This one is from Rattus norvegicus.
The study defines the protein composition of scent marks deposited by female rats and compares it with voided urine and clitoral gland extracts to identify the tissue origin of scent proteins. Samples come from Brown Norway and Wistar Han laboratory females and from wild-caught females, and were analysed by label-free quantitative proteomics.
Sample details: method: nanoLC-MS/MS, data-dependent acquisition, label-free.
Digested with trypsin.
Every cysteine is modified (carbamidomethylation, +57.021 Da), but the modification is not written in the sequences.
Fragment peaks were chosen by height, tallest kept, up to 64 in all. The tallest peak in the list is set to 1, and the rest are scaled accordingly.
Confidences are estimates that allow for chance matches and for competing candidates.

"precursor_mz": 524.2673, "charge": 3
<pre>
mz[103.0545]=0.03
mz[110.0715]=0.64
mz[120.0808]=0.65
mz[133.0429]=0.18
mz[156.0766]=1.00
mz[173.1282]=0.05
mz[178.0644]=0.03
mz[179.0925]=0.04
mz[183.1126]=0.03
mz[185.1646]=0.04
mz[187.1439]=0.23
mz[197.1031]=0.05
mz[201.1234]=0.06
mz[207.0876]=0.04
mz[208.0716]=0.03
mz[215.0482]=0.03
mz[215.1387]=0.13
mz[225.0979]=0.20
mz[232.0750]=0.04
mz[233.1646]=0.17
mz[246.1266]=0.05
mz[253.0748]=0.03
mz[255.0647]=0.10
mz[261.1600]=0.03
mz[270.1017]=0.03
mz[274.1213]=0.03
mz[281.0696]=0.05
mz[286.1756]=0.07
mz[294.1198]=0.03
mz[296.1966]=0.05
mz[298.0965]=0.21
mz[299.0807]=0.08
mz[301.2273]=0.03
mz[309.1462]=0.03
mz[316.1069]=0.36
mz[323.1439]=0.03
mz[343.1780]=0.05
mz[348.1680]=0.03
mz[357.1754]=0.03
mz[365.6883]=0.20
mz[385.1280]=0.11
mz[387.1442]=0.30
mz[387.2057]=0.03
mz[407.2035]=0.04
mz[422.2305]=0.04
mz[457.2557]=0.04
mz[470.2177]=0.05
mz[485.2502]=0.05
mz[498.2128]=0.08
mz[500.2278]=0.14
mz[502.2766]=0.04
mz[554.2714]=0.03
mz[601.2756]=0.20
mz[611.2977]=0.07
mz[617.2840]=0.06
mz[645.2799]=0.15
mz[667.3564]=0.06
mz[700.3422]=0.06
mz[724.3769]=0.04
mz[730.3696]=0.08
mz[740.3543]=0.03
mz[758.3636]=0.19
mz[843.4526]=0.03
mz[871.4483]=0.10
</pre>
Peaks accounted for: 156.0766 -> y1 +H, 316.1069 -> y2 +C, 387.1442 -> y3 +A, 500.2278 -> y4 +L, 601.2756 -> y5 +T, 700.3422 -> y6 +V, 261.1600 -> b2 +FL, 485.2502 -> b4 +SH, 645.2799 -> b5 +C, 323.1439 -> b5^2, 758.3636 -> b6 +L, 871.4483 -> b7 +L, 298.0965 -> y2-H2O, 740.3543 -> b6-H2O, 233.1646 -> a2, 457.2557 -> a4, 617.2840 -> a5, 730.3696 -> a6, 843.4526 -> a7, 173.1282 -> int LS-CO, 183.1126 -> int LS-H2O, 187.1439 -> int TL-CO, 197.1031 -> int SH-CO, 201.1234 -> int LS, 207.0876 -> int SH-H2O, 215.1387 -> int TL, 225.0979 -> int SH, 232.0750 -> int AC, 246.1266 -> int CL-CO, 274.1213 -> int CL, 286.1756 -> int TLA, 385.1280 -> int SHC, 387.2057 -> int CLL, 498.2128 -> int LSHC, 110.0715 -> immonium H, 120.0808 -> immonium F, 133.0429 -> immonium C(cam)
Proposed peptide: FLSHCLLVTLACH
Posterior probability: 0.99
Modified residues: only the fixed ones
Elemental formula: C70H111N19O18S2
Monoisotopic mass: 1569.7796 Da
Intensity explained: 82%
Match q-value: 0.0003
Peptide ends: one end was not made by the enzyme
Order not shown by the fragments: F1-L2, S3-H4